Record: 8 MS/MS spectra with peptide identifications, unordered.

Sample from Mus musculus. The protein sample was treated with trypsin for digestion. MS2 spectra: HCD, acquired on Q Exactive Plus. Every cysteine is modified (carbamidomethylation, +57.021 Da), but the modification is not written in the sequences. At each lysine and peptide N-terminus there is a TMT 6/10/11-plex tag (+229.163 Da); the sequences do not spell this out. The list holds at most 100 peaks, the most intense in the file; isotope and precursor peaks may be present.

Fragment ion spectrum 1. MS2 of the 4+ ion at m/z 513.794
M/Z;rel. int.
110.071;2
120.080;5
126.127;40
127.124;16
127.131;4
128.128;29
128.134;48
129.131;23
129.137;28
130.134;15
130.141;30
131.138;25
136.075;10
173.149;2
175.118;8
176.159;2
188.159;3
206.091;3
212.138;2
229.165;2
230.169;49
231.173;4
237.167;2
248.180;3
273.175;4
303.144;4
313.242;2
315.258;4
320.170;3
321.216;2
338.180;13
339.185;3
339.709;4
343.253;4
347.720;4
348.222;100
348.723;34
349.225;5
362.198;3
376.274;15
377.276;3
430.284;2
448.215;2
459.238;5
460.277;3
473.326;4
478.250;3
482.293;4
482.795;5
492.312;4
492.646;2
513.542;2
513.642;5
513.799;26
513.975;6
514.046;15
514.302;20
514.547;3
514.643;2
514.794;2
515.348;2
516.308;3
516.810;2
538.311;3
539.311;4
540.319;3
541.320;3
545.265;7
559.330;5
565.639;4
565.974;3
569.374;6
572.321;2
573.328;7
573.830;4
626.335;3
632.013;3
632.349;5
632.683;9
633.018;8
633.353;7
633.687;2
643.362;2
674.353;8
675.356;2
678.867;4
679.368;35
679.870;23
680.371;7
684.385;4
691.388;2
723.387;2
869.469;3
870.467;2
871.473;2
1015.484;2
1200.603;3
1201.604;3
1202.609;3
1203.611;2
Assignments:
tag reporter	126.127
tag reporter	127.124
tag reporter	127.131
tag reporter	128.128
tag reporter	128.134
tag reporter	129.131
tag reporter	129.137
tag reporter	130.134
tag reporter	130.141
tag reporter	131.138
imm Y	136.075
cleaved tag	230.169
cleaved tag M+1	231.173
a1	315.258
internal-YR	320.170
y3-NH3(2+)	339.709
b1	343.253
y3(2+)	348.222
y3(2+) M+1	348.723
y3(2+) M+2	349.225
y1	376.274
y1 M+1	377.276
b2	430.284
y7(3+)	460.277
precursor(4+)	513.799
precursor(4+) M+1	514.046
b5(2+)	516.308
b5(2+) M+1	516.810
b3	559.330
b6(2+)	573.328
b6(2+) M+1	573.830
b4	674.353
b4 M+1	675.356
b8(2+)	679.368
b8(2+) M+1	679.870
b8(2+) M+2	680.371
internal-DKNP	684.385
Proposed peptide: ISEDKNPDYRK (high)
Theoretical neutral mass: 2051.1620 Da
Bonds covered: 8 of 10
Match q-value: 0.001
Species: Mus musculus
Precursor neutral mass: 2051.147 Da

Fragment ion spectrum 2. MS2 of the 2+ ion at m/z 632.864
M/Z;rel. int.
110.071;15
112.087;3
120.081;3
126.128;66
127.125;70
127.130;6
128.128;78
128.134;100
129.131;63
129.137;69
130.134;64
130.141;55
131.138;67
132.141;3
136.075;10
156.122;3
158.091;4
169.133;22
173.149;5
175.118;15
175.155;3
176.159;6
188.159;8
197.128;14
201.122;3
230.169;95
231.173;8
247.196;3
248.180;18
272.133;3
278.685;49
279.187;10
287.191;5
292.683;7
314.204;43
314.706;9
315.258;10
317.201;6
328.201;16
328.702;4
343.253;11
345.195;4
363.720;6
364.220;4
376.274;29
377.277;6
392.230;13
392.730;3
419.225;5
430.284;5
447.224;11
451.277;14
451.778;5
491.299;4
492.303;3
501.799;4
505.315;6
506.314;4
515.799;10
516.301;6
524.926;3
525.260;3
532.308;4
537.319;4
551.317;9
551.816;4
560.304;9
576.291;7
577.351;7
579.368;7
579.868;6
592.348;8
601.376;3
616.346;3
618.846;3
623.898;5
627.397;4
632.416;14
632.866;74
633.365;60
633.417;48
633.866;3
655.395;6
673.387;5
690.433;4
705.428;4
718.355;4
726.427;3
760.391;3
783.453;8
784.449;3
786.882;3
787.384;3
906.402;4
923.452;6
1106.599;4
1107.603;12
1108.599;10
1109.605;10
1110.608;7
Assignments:
tag reporter	126.128
tag reporter	127.125
tag reporter	127.130
tag reporter	128.128
tag reporter	128.134
tag reporter	129.131
tag reporter	129.137
tag reporter	130.134
tag reporter	130.141
tag reporter	131.138
tag reporter M+1	132.141
cleaved tag	230.169
cleaved tag M+1	231.173
b1	287.191
y1	376.274
y1 M+1	377.277
a2	419.225
b2	447.224
y2	505.315
y2 M+1	506.314
a3	532.308
b3	560.304
y3	592.348
precursor(2+)	632.866
precursor(2+) M+1	633.365
precursor(2+) M+2	633.866
b4	673.387
y4	705.428
Proposed peptide: GCLLSEK (fairly high)
Theoretical neutral mass: 1263.7263 Da
Bonds covered: 6 of 6
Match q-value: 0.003
Species: Mus musculus
Precursor neutral mass: 1263.713 Da

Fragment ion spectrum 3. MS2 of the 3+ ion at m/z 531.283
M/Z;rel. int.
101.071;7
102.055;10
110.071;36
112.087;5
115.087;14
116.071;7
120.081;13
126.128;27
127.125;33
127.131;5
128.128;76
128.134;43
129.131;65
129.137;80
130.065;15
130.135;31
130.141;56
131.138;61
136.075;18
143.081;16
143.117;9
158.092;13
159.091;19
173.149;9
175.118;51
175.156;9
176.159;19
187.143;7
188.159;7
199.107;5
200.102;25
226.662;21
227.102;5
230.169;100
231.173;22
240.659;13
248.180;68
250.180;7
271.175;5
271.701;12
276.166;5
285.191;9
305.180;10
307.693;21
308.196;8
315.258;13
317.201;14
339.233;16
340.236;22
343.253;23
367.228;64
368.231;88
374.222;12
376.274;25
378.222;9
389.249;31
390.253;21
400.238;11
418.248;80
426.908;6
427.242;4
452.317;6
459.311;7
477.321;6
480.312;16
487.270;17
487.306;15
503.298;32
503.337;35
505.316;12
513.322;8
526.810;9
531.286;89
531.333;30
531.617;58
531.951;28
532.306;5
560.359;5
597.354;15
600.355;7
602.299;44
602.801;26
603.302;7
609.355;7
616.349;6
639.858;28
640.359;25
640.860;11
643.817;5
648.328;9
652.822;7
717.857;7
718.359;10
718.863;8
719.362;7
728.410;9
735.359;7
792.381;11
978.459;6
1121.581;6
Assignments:
imm R-NH3	112.087
tag reporter	126.128
tag reporter	127.125
tag reporter	127.131
tag reporter	128.128
tag reporter	128.134
tag reporter	129.131
tag reporter	129.137
tag reporter	130.135
tag reporter	130.141
tag reporter	131.138
y1-NH3	158.092
imm W	159.091
y1	175.118
cleaved tag	230.169
cleaved tag M+1	231.173
b2(2+)	250.180
y2-NH3	271.175
b3(2+)	307.693
b3(2+) M+1	308.196
a1	315.258
b1	343.253
y3	389.249
precursor(3+)	531.286
precursor(3+) M+1	531.617
precursor(3+) M+2	531.951
b3-NH3	597.354
b9(2+)	602.299
b9(2+) M+1	602.801
b9(2+) M+2	603.302
b10-H2O(2+)	643.817
y6	648.328
b10(2+)	652.822
y7	735.359
y8	792.381
y9	978.459
Proposed peptide: IRDWGSGSDTLR (high)
Theoretical neutral mass: 1590.8317 Da
Bonds covered: 9 of 11
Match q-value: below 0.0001
Species: Mus musculus
Precursor neutral mass: 1590.827 Da

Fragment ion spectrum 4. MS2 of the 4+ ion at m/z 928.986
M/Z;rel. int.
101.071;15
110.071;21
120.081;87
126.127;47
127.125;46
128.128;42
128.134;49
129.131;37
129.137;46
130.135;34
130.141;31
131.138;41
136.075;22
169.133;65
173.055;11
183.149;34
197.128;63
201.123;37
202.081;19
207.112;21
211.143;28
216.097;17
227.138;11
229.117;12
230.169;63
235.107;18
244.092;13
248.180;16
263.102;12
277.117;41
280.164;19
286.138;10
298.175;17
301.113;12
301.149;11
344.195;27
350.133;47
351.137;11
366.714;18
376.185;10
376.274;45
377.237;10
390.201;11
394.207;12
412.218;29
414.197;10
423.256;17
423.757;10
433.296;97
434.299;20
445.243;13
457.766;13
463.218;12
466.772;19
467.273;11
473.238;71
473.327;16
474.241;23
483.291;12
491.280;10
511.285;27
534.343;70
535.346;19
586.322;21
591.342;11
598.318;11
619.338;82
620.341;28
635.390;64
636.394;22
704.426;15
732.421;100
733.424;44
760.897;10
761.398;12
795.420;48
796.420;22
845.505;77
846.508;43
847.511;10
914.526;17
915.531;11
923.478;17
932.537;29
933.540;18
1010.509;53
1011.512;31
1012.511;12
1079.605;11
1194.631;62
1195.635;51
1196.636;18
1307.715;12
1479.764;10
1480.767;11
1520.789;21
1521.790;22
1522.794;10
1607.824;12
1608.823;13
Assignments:
imm Q	101.071
imm F	120.081
tag reporter	126.127
tag reporter	127.125
tag reporter	128.128
tag reporter	128.134
tag reporter	129.131
tag reporter	129.137
tag reporter	130.135
tag reporter	130.141
tag reporter	131.138
internal-PV-CO	169.133
internal-GD	173.055
internal-IP-CO	183.149
internal-PV	197.128
internal-LS	201.123
internal-SN	202.081
internal-SF-CO	207.112
internal-IP	211.143
internal-SQ	216.097
internal-DI	229.117
cleaved tag	230.169
internal-SF	235.107
internal-DQ	244.092
internal-FD	263.102
internal-FE	277.117
internal-PLS-H2O	280.164
internal-DIG	286.138
internal-PLS	298.175
internal-GDQ	301.113
internal-SNV	301.149
internal-PVF	344.195
internal-SFD	350.133
internal-SFD M+1	351.137
internal-FDI	376.185
y1	376.274
b1	377.237
internal-FEI	390.201
internal-PLSN	412.218
internal-IGDQ	414.197
y2	433.296
y2 M+1	434.299
internal-LSFD	463.218
internal-PVFE	473.238
internal-PVFE M+1	474.241
b3	491.280
internal-PLSNV	511.285
y3	534.343
y3 M+1	535.346
internal-PVFEI	586.322
a4	591.342
internal-PLSNVS	598.318
b4	619.338
b4 M+1	620.341
y4	635.390
y4 M+1	636.394
a5	704.426
b5	732.421
b5 M+1	733.424
y12(2+)	760.897
y12(2+) M+1	761.398
y5	795.420
y5 M+1	796.420
b6	845.505
b6 M+1	846.508
b6 M+2	847.511
b7-H2O	914.526
b7-H2O M+1	915.531
y6	923.478
b7	932.537
b7 M+1	933.540
y7	1010.509
y7 M+1	1011.512
y7 M+2	1012.511
b8	1079.605
b9	1194.631
b9 M+1	1195.635
b9 M+2	1196.636
b10	1307.715
b12	1479.764
b12 M+1	1480.767
y12	1520.789
y12 M+1	1521.790
y12 M+2	1522.794
b13	1607.824
b13 M+1	1608.823
Proposed peptide: FGGQLLSFDIGDQPVFEIPLSNVSQCTTGK (high)
Theoretical neutral mass: 3711.9224 Da
Bonds covered: 19 of 29
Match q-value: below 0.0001
Species: Mus musculus
Precursor neutral mass: 3711.915 Da

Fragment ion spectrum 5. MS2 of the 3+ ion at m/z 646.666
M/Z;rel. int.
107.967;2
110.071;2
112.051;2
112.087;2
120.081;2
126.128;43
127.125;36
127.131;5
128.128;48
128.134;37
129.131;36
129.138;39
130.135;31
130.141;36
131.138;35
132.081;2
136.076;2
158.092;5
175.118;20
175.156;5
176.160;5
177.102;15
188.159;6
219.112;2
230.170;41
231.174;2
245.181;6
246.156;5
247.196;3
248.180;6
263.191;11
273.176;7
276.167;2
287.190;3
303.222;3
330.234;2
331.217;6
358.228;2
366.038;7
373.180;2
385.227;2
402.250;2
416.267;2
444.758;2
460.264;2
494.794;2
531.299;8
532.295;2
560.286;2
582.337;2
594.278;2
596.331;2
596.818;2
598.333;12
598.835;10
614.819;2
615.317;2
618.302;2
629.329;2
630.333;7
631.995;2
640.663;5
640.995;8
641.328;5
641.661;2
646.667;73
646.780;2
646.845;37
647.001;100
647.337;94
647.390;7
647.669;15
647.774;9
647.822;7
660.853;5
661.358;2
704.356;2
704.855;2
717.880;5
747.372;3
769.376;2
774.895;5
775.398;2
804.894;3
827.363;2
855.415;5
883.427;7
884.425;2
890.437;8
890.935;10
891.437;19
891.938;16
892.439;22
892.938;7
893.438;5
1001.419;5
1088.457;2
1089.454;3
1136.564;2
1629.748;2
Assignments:
imm R-NH3	112.087
tag reporter	126.128
tag reporter	127.125
tag reporter	127.131
tag reporter	128.128
tag reporter	128.134
tag reporter	129.131
tag reporter	129.138
tag reporter	130.135
tag reporter	130.141
tag reporter	131.138
y1-NH3	158.092
y1	175.118
cleaved tag	230.170
cleaved tag M+1	231.174
y2	276.167
a1	303.222
b1	331.217
y3-NH3	373.180
b2	402.250
b3	531.299
b7(2+)	596.331
y5	618.302
precursor-H2O(3+)	640.663
precursor-NH3(3+)	640.995
precursor-NH3(3+) M+1	641.328
precursor-NH3(3+) M+2	641.661
precursor(3+)	646.667
precursor(3+) M+1	647.001
precursor(3+) M+2	647.337
precursor(3+) M+3	647.669
b8(2+)	660.853
b8(2+) M+1	661.358
y10(2+)	704.356
y10(2+) M+1	704.855
b9(2+)	717.880
b5	747.372
b10(2+)	774.895
b10(2+) M+1	775.398
Proposed peptide: TAESESKENNNTR (high)
Theoretical neutral mass: 1936.9856 Da
Bonds covered: 10 of 12
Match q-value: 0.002
Species: Mus musculus
Precursor neutral mass: 1936.976 Da

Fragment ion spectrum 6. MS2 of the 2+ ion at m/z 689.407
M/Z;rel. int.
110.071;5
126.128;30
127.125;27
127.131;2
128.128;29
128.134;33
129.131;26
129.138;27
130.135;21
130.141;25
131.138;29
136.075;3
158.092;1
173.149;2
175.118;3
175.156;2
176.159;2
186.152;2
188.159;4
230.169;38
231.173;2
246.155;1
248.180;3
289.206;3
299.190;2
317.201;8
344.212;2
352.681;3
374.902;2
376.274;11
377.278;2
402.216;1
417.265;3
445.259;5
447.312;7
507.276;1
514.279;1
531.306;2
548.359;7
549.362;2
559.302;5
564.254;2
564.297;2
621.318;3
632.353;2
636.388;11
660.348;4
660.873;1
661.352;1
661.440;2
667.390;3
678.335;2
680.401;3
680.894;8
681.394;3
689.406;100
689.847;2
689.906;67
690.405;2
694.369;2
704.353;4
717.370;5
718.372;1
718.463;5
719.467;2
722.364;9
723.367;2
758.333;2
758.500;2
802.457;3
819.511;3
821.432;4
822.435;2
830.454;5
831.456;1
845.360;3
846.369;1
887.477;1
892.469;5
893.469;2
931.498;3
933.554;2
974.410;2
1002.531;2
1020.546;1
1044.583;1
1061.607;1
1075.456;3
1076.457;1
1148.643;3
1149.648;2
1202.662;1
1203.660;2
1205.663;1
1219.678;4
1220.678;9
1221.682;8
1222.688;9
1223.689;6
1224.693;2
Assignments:
tag reporter	126.128
tag reporter	127.125
tag reporter	127.131
tag reporter	128.128
tag reporter	128.134
tag reporter	129.131
tag reporter	129.138
tag reporter	130.135
tag reporter	130.141
tag reporter	131.138
cleaved tag	230.169
cleaved tag M+1	231.173
a1	289.206
b1	317.201
y1	376.274
y1 M+1	377.278
a2	417.265
b2	445.259
y2	447.312
y8(2+)	531.306
y3	548.359
y3 M+1	549.362
b3	559.302
a4	632.353
b4	660.348
b4 M+1	661.352
y4	661.440
precursor-H2O(2+)	680.401
precursor-NH3(2+)	680.894
precursor-NH3(2+) M+1	681.394
precursor(2+)	689.406
precursor(2+) M+1	689.906
precursor(2+) M+2	690.405
b5	717.370
b5 M+1	718.372
y5	718.463
y5 M+1	719.467
a6	802.457
y6	819.511
b6	830.454
b6 M+1	831.456
b7	931.498
y7	933.554
b8	1002.531
y8-NH3	1044.583
y8	1061.607
Proposed peptide: SQNTGLTAK (high)
Theoretical neutral mass: 1376.8029 Da
Bonds covered: 8 of 8
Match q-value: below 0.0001
Species: Mus musculus
Precursor neutral mass: 1376.799 Da

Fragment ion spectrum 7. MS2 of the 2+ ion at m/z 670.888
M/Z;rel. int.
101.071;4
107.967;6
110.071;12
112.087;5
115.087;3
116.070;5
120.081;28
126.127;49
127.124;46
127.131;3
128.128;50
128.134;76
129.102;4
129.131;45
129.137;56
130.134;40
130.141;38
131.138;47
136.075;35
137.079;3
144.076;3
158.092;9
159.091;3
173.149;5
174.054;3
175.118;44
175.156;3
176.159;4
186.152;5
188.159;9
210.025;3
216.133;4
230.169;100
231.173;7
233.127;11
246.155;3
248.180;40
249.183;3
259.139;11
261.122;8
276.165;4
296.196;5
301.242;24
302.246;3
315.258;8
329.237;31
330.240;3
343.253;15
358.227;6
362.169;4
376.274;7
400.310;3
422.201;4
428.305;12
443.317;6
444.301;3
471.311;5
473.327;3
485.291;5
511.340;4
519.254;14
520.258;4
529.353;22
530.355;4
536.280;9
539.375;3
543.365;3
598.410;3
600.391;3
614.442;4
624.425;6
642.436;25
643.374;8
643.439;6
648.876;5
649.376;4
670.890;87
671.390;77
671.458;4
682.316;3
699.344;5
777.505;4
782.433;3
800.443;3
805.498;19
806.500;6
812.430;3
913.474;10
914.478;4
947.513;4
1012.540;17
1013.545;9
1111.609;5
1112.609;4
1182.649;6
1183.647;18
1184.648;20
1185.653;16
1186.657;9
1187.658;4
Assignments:
imm R-NH3	112.087
tag reporter	126.127
tag reporter	127.124
tag reporter	127.131
tag reporter	128.128
tag reporter	128.134
tag reporter	129.131
tag reporter	129.137
tag reporter	130.134
tag reporter	130.141
tag reporter	131.138
imm Y	136.075
imm Y M+1	137.079
y1-NH3	158.092
y1	175.118
cleaved tag	230.169
cleaved tag M+1	231.173
y2-NH3	259.139
y2	276.165
a1	301.242
a1 M+1	302.246
b1	329.237
b1 M+1	330.240
internal-PYT	362.169
a2	400.310
y3-NH3	422.201
b2	428.305
b3-H2O	511.340
y4-NH3	519.254
y4-NH3 M+1	520.258
b3	529.353
b3 M+1	530.355
y4	536.280
a4	614.442
b4-H2O	624.425
b4	642.436
b4 M+1	643.439
precursor(2+)	670.890
precursor(2+) M+1	671.390
y5-NH3	682.316
y5	699.344
a5	777.505
b5	805.498
b5 M+1	806.500
y6	812.430
y7	913.474
y7 M+1	914.478
y8	1012.540
y8 M+1	1013.545
Proposed peptide: VVTLYPYTR (high)
Theoretical neutral mass: 1339.7703 Da
Bonds covered: 7 of 8
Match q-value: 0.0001
Precursor neutral mass: 1339.761 Da

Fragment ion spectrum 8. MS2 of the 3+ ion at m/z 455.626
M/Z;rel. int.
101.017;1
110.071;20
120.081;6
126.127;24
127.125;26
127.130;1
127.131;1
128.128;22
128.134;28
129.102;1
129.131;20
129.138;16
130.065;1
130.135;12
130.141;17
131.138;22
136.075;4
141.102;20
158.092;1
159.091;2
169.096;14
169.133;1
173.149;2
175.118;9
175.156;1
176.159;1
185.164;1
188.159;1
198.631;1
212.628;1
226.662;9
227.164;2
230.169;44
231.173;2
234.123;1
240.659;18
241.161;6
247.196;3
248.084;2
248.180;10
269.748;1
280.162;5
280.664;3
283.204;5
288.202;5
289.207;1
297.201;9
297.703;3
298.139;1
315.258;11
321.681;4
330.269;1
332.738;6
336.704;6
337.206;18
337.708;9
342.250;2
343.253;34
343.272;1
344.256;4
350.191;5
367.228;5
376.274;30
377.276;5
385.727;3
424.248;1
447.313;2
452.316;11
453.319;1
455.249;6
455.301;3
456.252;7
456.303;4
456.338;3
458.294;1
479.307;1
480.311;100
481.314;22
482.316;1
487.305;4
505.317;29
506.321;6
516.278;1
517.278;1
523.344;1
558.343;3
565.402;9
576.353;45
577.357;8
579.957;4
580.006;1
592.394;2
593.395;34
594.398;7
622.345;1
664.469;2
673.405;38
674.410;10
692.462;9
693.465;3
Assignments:
imm H	110.071
tag reporter	126.127
tag reporter	127.125
tag reporter	127.130
tag reporter	127.131
tag reporter	128.128
tag reporter	128.134
tag reporter	129.131
tag reporter	129.138
tag reporter	130.135
tag reporter	130.141
tag reporter	131.138
internal-PA-CO	141.102
internal-PA	169.096
cleaved tag	230.169
cleaved tag M+1	231.173
b2(2+)	240.659
b2(2+) M+1	241.161
b3(2+)	297.201
b3(2+) M+1	297.703
internal-PAE	298.139
a1	315.258
y4(2+)	337.206
y4(2+) M+1	337.708
b1	343.253
b1 M+1	344.256
y1	376.274
y1 M+1	377.276
a2	452.316
a2 M+1	453.319
b2	480.311
b2 M+1	481.314
b2 M+2	482.316
y2-H2O	487.305
y2	505.317
y2 M+1	506.321
y3-H2O	558.343
a3	565.402
y3	576.353
y3 M+1	577.357
b3	593.395
b3 M+1	594.398
a4	664.469
y4	673.405
y4 M+1	674.410
b4	692.462
b4 M+1	693.465
Proposed peptide: LHLVPAEK (high)
Theoretical neutral mass: 1363.8593 Da
Bonds covered: 7 of 7
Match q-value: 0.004
Species: Mus musculus
Precursor neutral mass: 1363.856 Da